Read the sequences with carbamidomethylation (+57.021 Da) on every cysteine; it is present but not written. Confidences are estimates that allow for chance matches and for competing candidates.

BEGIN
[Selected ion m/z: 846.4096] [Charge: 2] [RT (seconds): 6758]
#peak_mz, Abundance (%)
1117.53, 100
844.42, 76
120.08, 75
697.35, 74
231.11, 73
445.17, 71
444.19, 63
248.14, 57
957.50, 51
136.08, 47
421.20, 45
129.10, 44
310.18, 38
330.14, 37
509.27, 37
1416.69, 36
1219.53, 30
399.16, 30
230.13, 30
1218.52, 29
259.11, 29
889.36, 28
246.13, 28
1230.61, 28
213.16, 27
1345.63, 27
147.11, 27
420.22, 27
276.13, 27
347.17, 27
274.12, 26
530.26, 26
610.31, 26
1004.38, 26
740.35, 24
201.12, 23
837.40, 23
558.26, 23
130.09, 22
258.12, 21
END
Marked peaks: y1 +K = 147.11; y2 +Y = 310.18; y4 +AQ = 509.27; y5 +T = 610.31; y6 +S = 697.35; y7 +F = 844.42; y8 +L = 957.50; y9 +C = 1117.53; y10 +I = 1230.61; y11 +D = 1345.63; y12 +A = 1416.69; b2 +QF = 276.13; b3 +A = 347.17; y1-H2O = 129.10; y1-NH3 = 130.09; y3-H2O = 420.22; b2-H2O = 258.12; b2-NH3 = 259.11; b3-NH3 = 330.14; b4-H2O = 444.19; b4-NH3 = 445.17; b5-NH3 = 558.26; a2 = 248.14; prec-H2O++ = 837.40; int IC-CO = 246.13; int IC = 274.12; imm F = 120.08; imm Y = 136.08
Rank 1: QFADICLFSTAQYK
ID confidence: near certain
Competing matches: -
Modifications: only the fixed ones; Molecular formula: C77H114N18O23S; Monoisotopic mass: 1690.8025 Da; Precursor mass error: +1.3 ppm; Intensity explained: 75%; Cleavages seen: 11 of 13; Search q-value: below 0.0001; Protein's organism: Mytilus edulis; Observed mass: 1690.805 Da; Residues the ladder does not order: Q1-F2, A11-Q12

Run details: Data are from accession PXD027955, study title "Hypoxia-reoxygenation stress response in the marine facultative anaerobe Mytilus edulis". Origin (species): Mytilus edulis. Conditions of this sample: material: digestive gland mitochondria; extract: phosphoprotein enrichment; treatment: hypoxia-reoxygenation (10 min anoxia, 15 min reoxygenation). Protein cleavage by trypsin. The spectra were recorded on Q Exactive.